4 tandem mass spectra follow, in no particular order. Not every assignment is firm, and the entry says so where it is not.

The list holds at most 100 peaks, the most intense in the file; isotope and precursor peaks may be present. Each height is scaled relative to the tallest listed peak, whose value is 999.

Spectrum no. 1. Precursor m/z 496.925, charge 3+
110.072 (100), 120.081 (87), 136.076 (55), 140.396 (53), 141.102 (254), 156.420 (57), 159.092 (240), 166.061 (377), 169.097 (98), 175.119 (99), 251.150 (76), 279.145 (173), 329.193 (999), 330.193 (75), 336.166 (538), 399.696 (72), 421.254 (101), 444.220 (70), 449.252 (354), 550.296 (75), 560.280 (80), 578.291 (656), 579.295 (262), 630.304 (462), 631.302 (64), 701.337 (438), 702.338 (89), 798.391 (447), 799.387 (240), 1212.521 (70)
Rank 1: (fo)-HLGLEIPAWDGPR
ID confidence: 90%
Labelled peaks: y3 at 329.19, b5 at 578.29, b3 at 336.17, y5 at 630.30, y7 at 798.39, y6 at 701.34, b1 at 166.06, b4 at 449.25, b5 M+1 at 579.30, PA-CO internal at 141.10, W immonium at 159.09, b2 at 279.15, a4 at 421.25, H immonium at 110.07, y1 at 175.12, PA internal at 169.10, y6 M+1 at 702.34, b5-H2O at 560.28, a2 at 251.15, y3 M+1 at 330.19, a5 at 550.30, y7^2 at 399.70, y4 at 444.22, y5 M+1 at 631.30

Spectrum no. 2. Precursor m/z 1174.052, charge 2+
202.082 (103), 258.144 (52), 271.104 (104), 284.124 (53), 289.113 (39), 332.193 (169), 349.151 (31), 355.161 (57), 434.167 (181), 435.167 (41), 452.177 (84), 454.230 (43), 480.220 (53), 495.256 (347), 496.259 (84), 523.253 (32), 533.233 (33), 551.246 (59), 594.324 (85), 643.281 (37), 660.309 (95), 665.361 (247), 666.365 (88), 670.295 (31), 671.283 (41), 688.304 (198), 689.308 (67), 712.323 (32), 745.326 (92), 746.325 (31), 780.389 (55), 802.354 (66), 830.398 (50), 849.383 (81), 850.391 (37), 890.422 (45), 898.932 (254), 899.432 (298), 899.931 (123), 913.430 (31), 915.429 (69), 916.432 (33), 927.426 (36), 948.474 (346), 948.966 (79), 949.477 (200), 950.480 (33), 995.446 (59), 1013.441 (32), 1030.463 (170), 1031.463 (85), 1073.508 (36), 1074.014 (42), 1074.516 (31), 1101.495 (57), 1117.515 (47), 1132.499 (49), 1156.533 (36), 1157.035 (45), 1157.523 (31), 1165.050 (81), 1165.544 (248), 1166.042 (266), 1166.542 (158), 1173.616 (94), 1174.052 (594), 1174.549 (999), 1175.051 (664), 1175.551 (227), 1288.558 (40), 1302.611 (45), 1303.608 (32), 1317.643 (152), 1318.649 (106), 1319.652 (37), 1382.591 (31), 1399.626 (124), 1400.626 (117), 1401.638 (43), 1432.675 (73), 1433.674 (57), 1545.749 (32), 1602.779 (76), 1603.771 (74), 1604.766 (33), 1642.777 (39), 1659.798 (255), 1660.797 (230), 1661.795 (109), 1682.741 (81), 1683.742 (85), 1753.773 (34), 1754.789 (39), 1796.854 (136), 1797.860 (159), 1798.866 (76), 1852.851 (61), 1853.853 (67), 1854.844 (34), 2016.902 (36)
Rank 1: NSSYVHGGLDSN(-nh3)GKPADAVYGQK
ID confidence: 60%
Not ruled out: something unlisted [40%]
Labelled peaks: parent^2 M+1 at 1174.55, parent^2 M+2 at 1175.05, parent^2 at 1174.05, y4 at 495.26, y9 at 948.47, y18^2 M+1 at 899.43, parent-NH3^2 M+1 at 1166.04, y17 at 1659.80, y18^2 at 898.93, parent-NH3^2 at 1165.54, y6 at 665.36, y17 M+1 at 1660.80, parent^2 M+3 at 1175.55, y9 M+1 at 949.48, b6 at 688.30, b4-H2O at 434.17, b10 at 1030.46, y3 at 332.19, y18 M+1 at 1797.86, parent-NH3^2 M+2 at 1166.54, y13 at 1317.64, y18 at 1796.85, b14 at 1399.63, y18^2 M+2 at 899.93, b14 M+1 at 1400.63, y17 M+2 at 1661.80, y13 M+1 at 1318.65, b3-H2O at 271.10, b2 at 202.08, a6 at 660.31, b7 at 745.33, y6 M+1 at 666.37, b10 M+1 at 1031.46, y5 at 594.32, b17 M+1 at 1683.74, b4 at 452.18, y4 M+1 at 496.26, parent-H2O^2 at 1165.05, b17 at 1682.74, y16 at 1602.78, y18 M+2 at 1798.87, y16 M+1 at 1603.77, y14 at 1432.68, b9 at 915.43, b6 M+1 at 689.31, b19 M+1 at 1853.85, b8 at 802.35, b19 at 1852.85, b5 at 551.25, y14 M+1 at 1433.67, PADA internal at 355.16, y7 at 780.39, PAD internal at 284.12, y2-NH3 at 258.14, y17^2 at 830.40, y18-NH3^2 at 890.42, b14 M+2 at 1401.64, PADAV internal at 454.23, y21^2 M+1 at 1074.01, b4-H2O M+1 at 435.17, b6-NH3 at 671.28, b18 M+1 at 1754.79, y17-NH3 at 1642.78, b3 at 289.11, y13 M+2 at 1319.65, y21^2 at 1073.51, b19 M+2 at 1854.84, b18 at 1753.77, y9 M+2 at 950.48, b5-H2O at 533.23, b9 M+1 at 916.43, y16 M+2 at 1604.77, b10-NH3 at 1013.44, a5 at 523.25, y15 at 1545.75, b7 M+1 at 746.33, y21^2 M+2 at 1074.52, YGQ internal at 349.15, b14-NH3 at 1382.59, b6-H2O at 670.30

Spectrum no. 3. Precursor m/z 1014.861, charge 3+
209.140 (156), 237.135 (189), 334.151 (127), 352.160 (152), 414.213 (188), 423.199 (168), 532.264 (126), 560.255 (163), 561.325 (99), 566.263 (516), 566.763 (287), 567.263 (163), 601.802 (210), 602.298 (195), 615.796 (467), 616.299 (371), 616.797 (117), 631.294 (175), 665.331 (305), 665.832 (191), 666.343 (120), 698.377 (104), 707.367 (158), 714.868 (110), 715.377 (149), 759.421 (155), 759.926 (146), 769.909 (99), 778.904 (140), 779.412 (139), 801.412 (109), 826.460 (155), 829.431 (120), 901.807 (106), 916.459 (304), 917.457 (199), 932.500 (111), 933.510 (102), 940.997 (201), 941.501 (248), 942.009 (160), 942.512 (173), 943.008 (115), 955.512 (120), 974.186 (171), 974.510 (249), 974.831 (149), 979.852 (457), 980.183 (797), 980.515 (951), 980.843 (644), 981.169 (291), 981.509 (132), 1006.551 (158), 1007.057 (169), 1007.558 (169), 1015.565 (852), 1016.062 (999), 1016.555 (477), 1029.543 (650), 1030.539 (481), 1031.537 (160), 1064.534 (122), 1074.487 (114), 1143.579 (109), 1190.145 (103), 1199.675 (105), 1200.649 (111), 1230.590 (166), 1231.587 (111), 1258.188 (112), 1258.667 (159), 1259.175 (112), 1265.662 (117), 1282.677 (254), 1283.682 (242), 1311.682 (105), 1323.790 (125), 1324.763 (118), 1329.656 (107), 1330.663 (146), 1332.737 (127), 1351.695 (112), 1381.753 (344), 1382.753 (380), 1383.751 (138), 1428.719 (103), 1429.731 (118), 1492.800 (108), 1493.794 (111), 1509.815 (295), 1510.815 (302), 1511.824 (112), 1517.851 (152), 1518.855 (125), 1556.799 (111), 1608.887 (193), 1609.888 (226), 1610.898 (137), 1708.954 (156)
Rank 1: no reliable match

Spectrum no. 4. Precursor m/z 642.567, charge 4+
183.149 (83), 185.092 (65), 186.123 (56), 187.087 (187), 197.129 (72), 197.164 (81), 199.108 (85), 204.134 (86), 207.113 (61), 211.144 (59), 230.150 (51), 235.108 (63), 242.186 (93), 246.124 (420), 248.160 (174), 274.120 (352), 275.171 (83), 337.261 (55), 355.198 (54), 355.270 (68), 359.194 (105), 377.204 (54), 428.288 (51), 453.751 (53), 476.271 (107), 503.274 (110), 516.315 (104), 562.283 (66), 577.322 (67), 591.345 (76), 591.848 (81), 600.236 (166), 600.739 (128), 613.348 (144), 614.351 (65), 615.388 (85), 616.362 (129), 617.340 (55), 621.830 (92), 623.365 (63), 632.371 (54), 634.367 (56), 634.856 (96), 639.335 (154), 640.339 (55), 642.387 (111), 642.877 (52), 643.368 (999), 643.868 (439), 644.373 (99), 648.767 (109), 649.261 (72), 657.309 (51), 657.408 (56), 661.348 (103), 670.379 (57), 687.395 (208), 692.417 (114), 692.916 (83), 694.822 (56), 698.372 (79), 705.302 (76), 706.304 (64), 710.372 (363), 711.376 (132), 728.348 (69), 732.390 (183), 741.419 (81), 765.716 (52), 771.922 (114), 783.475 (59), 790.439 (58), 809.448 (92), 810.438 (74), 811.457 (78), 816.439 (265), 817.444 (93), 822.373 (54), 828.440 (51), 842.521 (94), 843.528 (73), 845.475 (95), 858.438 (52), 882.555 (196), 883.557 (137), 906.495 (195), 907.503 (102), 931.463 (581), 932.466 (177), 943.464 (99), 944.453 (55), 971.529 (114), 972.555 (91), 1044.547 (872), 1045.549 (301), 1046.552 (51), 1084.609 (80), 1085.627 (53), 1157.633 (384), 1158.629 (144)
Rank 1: SWASLFH(cam)DSKPSSSSPVAYVETK
ID confidence: 15%
Not ruled out: SWASLFHDSK(cam)PSSSSPVAYVETK [15%]; SWASLFHD(cam)SKPSSSSPVAYVETK [5%]; something unlisted [65%]
Positional isomers that this scan does not fully resolve.
Labelled peaks, taking the likeliest candidate: a2 at 246.12, y6 at 710.37, b2 at 274.12, y8 at 906.50, y2 at 248.16, y5 at 639.34, y6 M+1 at 711.38, y4 at 476.27, y3-H2O at 359.19, y8 M+1 at 907.50, y7 at 809.45, y5 M+1 at 640.34, y3 at 377.20, SPVA internal at 355.20, b15-H2O^2 at 822.37, y8^2 at 453.75, b11^2 at 657.31, y2-H2O at 230.15

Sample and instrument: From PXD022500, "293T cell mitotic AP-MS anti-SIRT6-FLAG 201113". The specimen is from Homo sapiens. Paclitaxel-arrested 293T cells lysed, anti-FLAG immunoprecipitation, SDS-PAGE, in-gel tryptic digestion; nano-LC C18 120 min gradient, Q Exactive HF-X DDA, ion trap CID MS/MS; Sequest HT/Proteome Discoverer and SAINT scoring. Experimental condition: strain: HEK293T; material: cells; treatment: paclitaxel (mitotic arrest); time: mitosis; medium: DMEM with 10% fetal bovine serum; extract: anti-FLAG immunoprecipitation, in-gel digest. For digestion, trypsin was used. Precursors were fragmented using HCD.